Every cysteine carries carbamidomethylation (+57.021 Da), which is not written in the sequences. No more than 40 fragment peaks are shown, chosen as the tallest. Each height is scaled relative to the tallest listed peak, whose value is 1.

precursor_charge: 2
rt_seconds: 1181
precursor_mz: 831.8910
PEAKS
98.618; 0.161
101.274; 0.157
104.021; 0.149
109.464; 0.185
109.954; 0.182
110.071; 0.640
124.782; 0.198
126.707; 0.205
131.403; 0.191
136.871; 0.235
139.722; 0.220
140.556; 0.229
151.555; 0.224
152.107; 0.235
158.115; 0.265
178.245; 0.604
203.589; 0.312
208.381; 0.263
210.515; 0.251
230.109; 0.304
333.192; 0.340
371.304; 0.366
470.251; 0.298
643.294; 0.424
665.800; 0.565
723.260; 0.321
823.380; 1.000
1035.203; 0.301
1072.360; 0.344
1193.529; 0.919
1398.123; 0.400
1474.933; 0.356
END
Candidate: QHRIDNDGEQHWK (tentative)
Neutral mass: 1661.767 Da
Fragment annotation:
m/z 110.071: Imm-H
m/z 333.192: y2
m/z 470.251: y3
m/z 665.800: b11 2+
m/z 823.380: precursor-NH3 2+
m/z 1193.529: b10

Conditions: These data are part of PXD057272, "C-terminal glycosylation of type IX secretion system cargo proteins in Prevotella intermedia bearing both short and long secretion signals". The sample under study is from Prevotella intermedia ATCC 25611 = DSM 20706. Sample details: strain: ATCC 25611; medium: brain-heart infusion and tryptic soy broth with hemin, vitamin K and cysteine; time: 24 h growth. Digestion was done with trypsin. Run on Orbitrap Fusion Lumos.